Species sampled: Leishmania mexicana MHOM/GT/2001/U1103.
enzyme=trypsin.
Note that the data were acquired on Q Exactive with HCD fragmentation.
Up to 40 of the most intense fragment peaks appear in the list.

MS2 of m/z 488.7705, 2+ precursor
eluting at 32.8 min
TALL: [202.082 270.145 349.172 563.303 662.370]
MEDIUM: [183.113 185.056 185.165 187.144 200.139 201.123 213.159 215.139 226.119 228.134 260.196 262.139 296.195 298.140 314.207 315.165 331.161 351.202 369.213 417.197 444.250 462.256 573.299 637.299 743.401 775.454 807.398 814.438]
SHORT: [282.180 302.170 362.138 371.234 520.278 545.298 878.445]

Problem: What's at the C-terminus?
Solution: The residue is lysine (K).

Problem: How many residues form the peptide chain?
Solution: 9 residues long.

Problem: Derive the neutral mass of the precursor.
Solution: By the relation M = (m/z − 1.00728) × 2, M is 975.526 Da.

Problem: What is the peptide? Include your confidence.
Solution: SNLVTLSDK (near certain, 99%)

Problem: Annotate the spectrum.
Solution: [(262.139, "y2"), (349.172, "y3"), (462.256, "y4"), (563.303, "y5"), (662.370, "y6"), (775.454, "y7"), (202.082, "b2"), (315.165, "b3"), (331.161, "y3-H2O"), (545.298, "y5-H2O"), (185.056, "b2-NH3"), (298.140, "b3-NH3"), (183.113, "VT-H2O internal"), (185.165, "LV-CO internal"), (187.144, "TL-CO internal"), (200.139, "NL-CO internal"), (201.123, "VT internal"), (213.159, "LV internal"), (215.139, "TL internal"), (228.134, "NL internal"), (296.195, "LVT-H2O internal"), (302.170, "TLS internal"), (314.207, "LVT internal"), (417.197, "TLSD internal")]